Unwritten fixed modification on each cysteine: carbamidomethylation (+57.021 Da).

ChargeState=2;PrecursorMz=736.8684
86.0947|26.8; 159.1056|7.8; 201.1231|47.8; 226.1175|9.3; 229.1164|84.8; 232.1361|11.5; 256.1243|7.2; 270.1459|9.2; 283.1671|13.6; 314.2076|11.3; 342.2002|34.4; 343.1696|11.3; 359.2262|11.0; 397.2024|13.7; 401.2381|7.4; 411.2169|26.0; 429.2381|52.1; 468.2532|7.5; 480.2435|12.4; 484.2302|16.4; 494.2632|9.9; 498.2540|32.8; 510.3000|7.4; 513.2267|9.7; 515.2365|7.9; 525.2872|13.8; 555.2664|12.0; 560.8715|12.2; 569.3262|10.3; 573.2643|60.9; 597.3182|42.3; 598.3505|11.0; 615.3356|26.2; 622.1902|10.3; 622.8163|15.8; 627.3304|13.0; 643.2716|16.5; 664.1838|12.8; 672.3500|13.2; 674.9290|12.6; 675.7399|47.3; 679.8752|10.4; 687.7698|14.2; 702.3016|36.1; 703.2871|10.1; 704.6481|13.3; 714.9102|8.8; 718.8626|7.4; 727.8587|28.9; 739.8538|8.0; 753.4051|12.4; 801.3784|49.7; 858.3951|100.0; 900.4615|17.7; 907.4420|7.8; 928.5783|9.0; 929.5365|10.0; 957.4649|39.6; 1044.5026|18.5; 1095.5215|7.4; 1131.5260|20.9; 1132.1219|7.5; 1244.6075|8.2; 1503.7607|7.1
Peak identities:
86.0947 imm(L/I)
201.1231 a2
229.1164 b2
232.1361 y2
314.2076 a3
342.2002 b3
343.1696 y3-H2O
401.2381 a4
411.2169 b4-H2O
429.2381 b4
498.2540 b5-H2O
573.2643 y5
597.3182 b6-H2O
615.3356 b6
622.8163 y12++
672.3500 b7
702.3016 y6
727.8587 p-H2O++
753.4051 b8-H2O
801.3784 y7
858.3951 y8
900.4615 b9
957.4649 y9
1044.5026 y10
1131.5260 y11
1244.6075 y12
Best hit: DILSSVGVEPDEGR, probability 0.99
Molecular formula: C61H101N17O25; Calculated monoisotopic mass: 1471.7155 Da; Mass error: +4.6 ppm; Bonds covered: 9 of 13; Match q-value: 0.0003; Measured neutral mass: 1471.722 Da; Residues the ladder does not order: D1-I2, P10-E12, G13-R14

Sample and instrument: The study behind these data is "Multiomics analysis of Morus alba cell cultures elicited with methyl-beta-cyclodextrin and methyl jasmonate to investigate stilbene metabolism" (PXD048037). The sample was prepared from Morus alba. Morus alba cell suspension cultures were elicited with methyl-beta-cyclodextrin plus methyl jasmonate to study stilbene biosynthesis. Elicited and control cultures were sampled over a time course, and label-free proteomics was run at 24, 48 and 72 hours alongside RNA-seq used to reannotate the genome. Experimental condition: material: suspension culture cells; extract: total protein, phenol extraction, tryptic digest. The proteins had been digested by trypsin. Acquisition details: instrument 6550 iFunnel Q-TOF LC/MS, fragmentation CID.